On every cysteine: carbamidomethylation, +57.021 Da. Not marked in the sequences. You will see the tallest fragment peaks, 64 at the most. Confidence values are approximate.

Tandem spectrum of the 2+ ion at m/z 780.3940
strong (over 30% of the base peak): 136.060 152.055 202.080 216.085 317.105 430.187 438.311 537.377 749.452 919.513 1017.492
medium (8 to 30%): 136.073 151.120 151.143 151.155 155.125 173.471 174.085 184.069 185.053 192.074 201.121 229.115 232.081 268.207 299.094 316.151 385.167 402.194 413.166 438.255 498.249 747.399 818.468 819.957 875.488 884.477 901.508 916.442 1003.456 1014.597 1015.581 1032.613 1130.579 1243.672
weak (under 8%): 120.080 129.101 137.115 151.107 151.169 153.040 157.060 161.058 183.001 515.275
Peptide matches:
1) NSDLLTS(+79.97)PDVGLLK(+8.01)	secure
Modified residues: phosphorylation on S7 and a heavy SILAC label on K14
Monoisotopic mass: 1558.7735 Da
Error: -0.0 ppm
Backbone bonds with an ion: 10 of 13
Ions assigned: 137.115 (y1-18); 155.125 (y1); 174.085 (a2); 184.069 (b2-18); 185.053 (b2-17); 201.121 (int DL-28); 202.080 (b2); 229.115 (int DL); 268.207 (y2); 299.094 (b3-18); 316.151 (int SDL); 317.105 (b3); 402.194 (a4); 413.166 (b4-17); 430.187 (b4); 438.311 (y4); 537.377 (y5); 749.452 (y7); 818.468 (y8-98); 916.442 (y8); 919.513 (y9-98); 1017.492 (y9); 1032.613 (y10-98); 1130.579 (y10); 1243.672 (y11)

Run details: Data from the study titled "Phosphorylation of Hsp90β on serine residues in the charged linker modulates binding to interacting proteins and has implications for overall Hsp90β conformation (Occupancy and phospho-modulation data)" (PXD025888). Material from Homo sapiens was analysed. Recorded on Orbitrap Fusion.